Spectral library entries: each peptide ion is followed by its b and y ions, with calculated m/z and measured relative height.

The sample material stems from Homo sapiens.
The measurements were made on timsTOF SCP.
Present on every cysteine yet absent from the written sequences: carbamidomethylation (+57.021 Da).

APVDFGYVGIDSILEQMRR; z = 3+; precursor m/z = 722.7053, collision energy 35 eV
383.19/55.6 (b4)
516.78/100.0 (y8^2)
530.26/35.7 (b5)
574.30/51.6 (y9^2)
587.28/79.3 (b6)
659.35/71.4 (y11^2)
708.89/77.8 (y12^2)
719.36/61.9 (y5)
750.35/52.4 (b7)
892.46/73.0 (y15^2)
949.98/72.2 (y16^2)
999.51/73.0 (y17^2)

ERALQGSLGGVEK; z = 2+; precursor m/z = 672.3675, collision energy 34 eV
276.16/61.7 (y2)
432.25/93.8 (y4)
489.27/91.4 (y5)
598.33/95.1 (b5)
655.35/85.2 (b6)
689.38/100.0 (y7)
855.47/90.1 (b8)
874.46/91.4 (y9)
912.49/76.6 (b9)
1058.58/75.3 (y11)
1068.58/12.3 (b11)
1197.62/50.6 (b12)

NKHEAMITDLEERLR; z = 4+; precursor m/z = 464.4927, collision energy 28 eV
287.18/55.4 (y4^2)
290.65/58.1 (b5^2)
351.70/33.8 (y5^2)
380.20/30.4 (b3)
408.24/53.1 (y6^2)
444.30/9.2 (y3)
465.75/40.4 (y7^2)
509.25/23.5 (b4)
516.28/100.0 (y8^2)
520.75/59.2 (b9^2)
572.82/39.6 (y9^2)
580.28/20.4 (b5)
638.34/45.8 (y10^2)
673.86/58.1 (y11^2)
702.39/29.2 (y5)
711.32/23.5 (b6)
738.38/61.5 (y12^2)

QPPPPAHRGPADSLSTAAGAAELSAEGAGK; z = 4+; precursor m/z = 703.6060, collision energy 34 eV
275.17/36.0 (y3)
323.17/50.6 (b3)
332.19/81.4 (y4)
461.24/61.8 (y5)
466.74/54.0 (y10^2)
502.26/72.5 (y11^2)
532.27/80.3 (y6)
601.80/61.8 (y14^2)
619.30/71.9 (y7)
732.39/47.2 (y8)
805.41/34.8 (b16^2)
840.93/100.0 (b17^2)
861.43/31.5 (y9)
932.47/49.4 (y10)
1003.51/25.9 (y11)
1040.51/34.8 (b22^2)
1060.53/18.5 (y12)

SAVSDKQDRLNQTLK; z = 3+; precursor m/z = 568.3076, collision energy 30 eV
258.14/17.5 (b3)
260.20/30.7 (y2)
345.18/45.2 (b4)
436.77/30.4 (y7^2)
460.20/3.6 (b5)
489.30/36.3 (y4)
494.28/59.1 (y8^2)
558.31/27.1 (y9^2)
588.30/13.2 (b6)
603.35/16.2 (y5)
607.81/9.6 (b11^2)
622.36/52.5 (y10^2)
671.84/24.4 (b12^2)
679.87/46.5 (y11^2)
716.36/50.8 (b7)
716.43/25.7 (y6)
722.36/25.4 (b13^2)
723.39/100.0 (y12^2)
772.92/73.6 (y13^2)
778.90/13.2 (b14^2)
808.44/60.1 (y14^2)
872.53/12.9 (y7)
987.56/3.3 (y8)
1100.57/25.1 (b10)
1115.62/16.8 (y9)

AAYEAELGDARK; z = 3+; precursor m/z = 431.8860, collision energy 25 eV
374.25/74.1 (y3)
394.72/97.0 (y7^2)
430.24/85.9 (y8^2)
435.19/49.6 (b4)
489.28/73.3 (y4)
494.76/100.0 (y9^2)
546.30/70.4 (y5)
576.29/17.8 (y10^2)
659.38/51.1 (y6)
788.43/73.3 (y7)
859.46/46.7 (y8)
988.51/37.8 (y9)

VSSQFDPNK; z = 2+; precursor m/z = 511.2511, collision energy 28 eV
261.16/50.9 (y2)
358.21/100.0 (y3)
402.20/46.6 (b4)
473.24/52.8 (y4)
620.30/39.9 (y5)
664.29/38.0 (b6)
748.36/65.6 (y6)
835.39/78.5 (y7)
922.43/33.7 (y8)

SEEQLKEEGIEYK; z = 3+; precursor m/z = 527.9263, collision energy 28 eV
217.08/28.4 (b2)
310.18/58.5 (y2)
346.12/7.5 (b3)
358.18/31.9 (b6^2)
439.22/30.2 (y3)
474.18/30.2 (b4)
487.23/34.0 (b8^2)
498.26/44.8 (y8^2)
552.30/28.1 (y4)
554.80/57.6 (y9^2)
587.27/28.7 (b5)
609.32/52.8 (y5)
618.83/34.3 (y10^2)
683.35/100.0 (y11^2)
715.36/8.1 (b6)
738.37/32.8 (y6)
747.87/35.5 (y12^2)
844.40/22.4 (b7)
867.41/33.1 (y7)
995.50/39.4 (y8)
1030.47/6.3 (b9)
1108.59/15.8 (y9)

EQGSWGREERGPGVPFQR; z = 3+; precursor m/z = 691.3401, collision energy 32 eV
303.18/52.6 (y2)
400.72/100.0 (y7^2)
547.30/25.3 (y4)
608.28/52.6 (b10^2)
800.44/36.3 (y7)
857.46/5.3 (y8)
930.41/16.8 (b8)
971.99/38.9 (y17^2)
1059.45/27.9 (b9)

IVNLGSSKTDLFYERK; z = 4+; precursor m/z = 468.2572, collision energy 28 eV
303.21/68.4 (y2)
432.26/53.7 (y3)
440.29/52.0 (b4)
536.28/100.0 (y8^2)
595.32/57.1 (y4)
638.35/36.7 (b12^2)
671.37/35.0 (b7)
687.36/75.1 (y11^2)
715.87/29.4 (y12^2)
742.39/50.3 (y5)
772.41/60.4 (y13^2)
784.40/37.3 (b14^2)
829.43/56.5 (y14^2)
855.47/39.6 (y6)
970.50/27.7 (y7)
1071.55/35.0 (y8)

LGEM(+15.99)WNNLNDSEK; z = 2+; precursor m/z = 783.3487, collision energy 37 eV
300.16/48.3 (b3)
363.19/55.1 (y3)
447.19/63.3 (b4)
478.21/100.0 (y4)
592.26/65.3 (y5)
633.27/55.8 (b5)
705.34/63.3 (y6)
747.31/76.9 (b6)
819.38/61.2 (y7)
861.36/44.2 (b7)
933.43/54.4 (y8)
1088.48/19.0 (b9)
1119.51/50.3 (y9)
1266.54/31.3 (y10)

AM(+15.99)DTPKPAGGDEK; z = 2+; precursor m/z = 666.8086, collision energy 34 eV
334.11/65.8 (b3)
435.15/65.0 (b4)
505.23/77.5 (y5)
532.21/35.0 (b5)
660.30/9.2 (b6)
673.32/65.8 (y7)
898.46/55.0 (y9)
999.51/60.0 (y10)
1057.46/51.7 (b11)
1114.54/10.0 (y11)
1186.50/100.0 (b12)

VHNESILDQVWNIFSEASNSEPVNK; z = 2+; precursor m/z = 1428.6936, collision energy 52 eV
457.28/100.0 (y4)
480.22/19.9 (b4)
567.25/77.5 (b5)
586.32/16.6 (y5)
673.35/36.4 (y6)
680.34/61.6 (b6)
787.39/56.9 (y7)
793.42/42.4 (b7)
874.43/28.5 (y8)
908.45/56.9 (b8)
945.46/42.4 (y9)
1036.51/28.5 (b9)
1074.51/40.4 (y10)
1135.57/17.2 (b10)
1308.61/45.7 (y12)
1321.65/21.2 (b11)
1421.69/35.1 (y13)
1535.73/38.4 (y14)

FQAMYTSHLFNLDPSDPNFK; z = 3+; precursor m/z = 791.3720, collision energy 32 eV
276.13/46.0 (b2)
347.17/87.0 (b3)
402.70/100.0 (y7^2)
478.21/23.0 (b4)
505.28/51.6 (y4)
516.75/58.4 (y9^2)
540.25/57.8 (b9^2)
670.81/60.3 (b11^2)
707.34/29.8 (y6)
784.86/55.3 (b13^2)
804.39/45.3 (y7)
815.90/26.7 (y14^2)
866.42/59.6 (y15^2)
919.42/51.6 (y8)
947.95/44.7 (y16^2)
1013.47/37.9 (y17^2)
1048.99/58.4 (y18^2)
1146.54/40.4 (y10)